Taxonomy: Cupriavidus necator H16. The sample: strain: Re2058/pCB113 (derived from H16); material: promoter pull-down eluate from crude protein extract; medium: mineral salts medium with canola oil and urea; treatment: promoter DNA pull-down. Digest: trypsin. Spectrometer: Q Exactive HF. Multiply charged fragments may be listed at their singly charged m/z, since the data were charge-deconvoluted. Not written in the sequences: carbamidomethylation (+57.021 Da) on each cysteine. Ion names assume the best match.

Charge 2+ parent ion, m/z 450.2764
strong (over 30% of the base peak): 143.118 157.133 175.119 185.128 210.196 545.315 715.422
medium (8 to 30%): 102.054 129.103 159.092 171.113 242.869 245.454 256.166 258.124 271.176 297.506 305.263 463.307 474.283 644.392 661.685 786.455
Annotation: 175.119 = y1 +R, 474.283 = y3 +WI, 545.315 = y4 +A, 644.392 = y5 +V, 715.422 = y6 +A, 786.455 = y7 +A, 185.128 = b2 +LA, 256.166 = b3 +A, 271.176 = y2-17, 157.133 = a2, 143.118 = int AV-28, 171.113 = int AV, 258.124 = int AW, 159.092 = imm(W)
First choice: LAAVAWIR
Probability: 99%
Modified residues: none
Molecular formula: C43H70N12O9
Monoisotopic mass: 898.5389 Da
Error: -0.7 ppm
Intensity explained: 71%
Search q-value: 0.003
Protein match: Histone-like nucleoid-structuring protein (H16_B1649, Q0K0P0)
Taxon: Cupriavidus necator
Observed mass: 898.538 Da
Order taken from the database: W6-I7